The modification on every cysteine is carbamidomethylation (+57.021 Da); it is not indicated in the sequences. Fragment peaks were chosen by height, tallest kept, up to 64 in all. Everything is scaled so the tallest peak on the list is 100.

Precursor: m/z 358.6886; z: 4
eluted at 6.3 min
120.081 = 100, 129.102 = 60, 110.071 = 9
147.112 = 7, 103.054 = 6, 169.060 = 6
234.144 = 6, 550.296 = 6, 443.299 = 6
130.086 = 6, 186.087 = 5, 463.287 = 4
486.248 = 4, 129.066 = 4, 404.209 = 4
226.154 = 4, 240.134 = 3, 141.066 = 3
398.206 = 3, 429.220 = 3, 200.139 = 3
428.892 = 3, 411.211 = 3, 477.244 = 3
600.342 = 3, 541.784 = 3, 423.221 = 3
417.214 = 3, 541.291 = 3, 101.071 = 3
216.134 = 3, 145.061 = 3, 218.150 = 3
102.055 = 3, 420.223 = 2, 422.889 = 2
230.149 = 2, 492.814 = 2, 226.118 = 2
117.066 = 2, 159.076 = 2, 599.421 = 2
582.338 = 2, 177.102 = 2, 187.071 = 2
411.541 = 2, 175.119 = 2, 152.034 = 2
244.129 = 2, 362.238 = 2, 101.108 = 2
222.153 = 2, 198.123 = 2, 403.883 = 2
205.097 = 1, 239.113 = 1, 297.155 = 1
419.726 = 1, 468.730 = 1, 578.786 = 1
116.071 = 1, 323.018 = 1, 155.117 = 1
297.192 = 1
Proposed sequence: FGQKDQQHTKSK (firm)
Error: -0.9 ppm | Explained intensity: 72% | Bonds covered: 9 of 11 | Source protein: Semenogelin-2 (SEMG2, Q02383) | Location: 49-60 | Protein's organism: Homo sapiens | Precursor neutral mass: 1430.725 Da
Ion assignments: imm Q at 101.071; imm K at 101.108; imm H at 110.071; imm F at 120.081; y1-H2O at 129.102; y1-NH3 at 130.086; y1 at 147.112; a2 at 177.102; int GQ at 186.087; b2 at 205.097; y2-H2O at 216.134; int TK at 230.149; y2 at 234.144; int HT at 239.113; int KD at 244.129; y3 at 362.238; y7-H2O++ at 419.726; y7-NH3++ at 420.223; y11+++ at 428.892; y4 at 463.287; y8-H2O++ at 477.244; y8++ at 486.248; y9-H2O++ at 541.291; y9-NH3++ at 541.784; y9++ at 550.296; y5-H2O at 582.338; y5 at 600.342

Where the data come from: Sample: Homo sapiens. Sample details: material: ejaculated spermatozoa. Tandem mass spectra were obtained by HCD.